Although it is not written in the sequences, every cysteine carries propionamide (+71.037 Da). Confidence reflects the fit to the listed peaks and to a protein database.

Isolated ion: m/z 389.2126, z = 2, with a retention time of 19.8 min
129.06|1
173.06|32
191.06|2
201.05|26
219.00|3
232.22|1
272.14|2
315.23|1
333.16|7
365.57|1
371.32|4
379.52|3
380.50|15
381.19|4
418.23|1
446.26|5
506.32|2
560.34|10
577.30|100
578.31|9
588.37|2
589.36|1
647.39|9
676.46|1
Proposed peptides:
1) TVAMVEK (prob. 98%)
PTMs: none
Formula: C33H60N8O11S
Theoretical neutral mass: 776.4102 Da
Precursor mass error: +0.5 ppm
Cleavages seen: 2 of 6
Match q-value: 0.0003
From protein: Methionine--tRNA ligase (metG, Q181D9)
Position in protein: 361-367
Organism: Clostridioides difficile
Neutral mass: 776.411 Da
Order taken from the database: T1-V2, M4-K7
Identified fragments: 173.06 is a2 | 201.05 is b2 | 380.50 is parent-H2O²⁺ | 506.32 is y4 | 560.34 is y5-NH3 | 577.30 is y5 | 578.31 is y5 M+1

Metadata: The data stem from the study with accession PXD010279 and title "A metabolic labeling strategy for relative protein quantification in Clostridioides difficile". The sample analysed here came from Clostridioides difficile 630. Conditions of this sample: strain: 630Δerm; material: cells; extract: cytosolic protein fraction; medium: brain heart infusion (BHI) complex medium; time: late exponential phase; internal standard: 15N-labelled cells grown on 15N-CDCM. Digest: trypsin. These are CID spectra acquired on LTQ Orbitrap Velos. Fragment masses are of low resolution, good to about 0.5 m/z.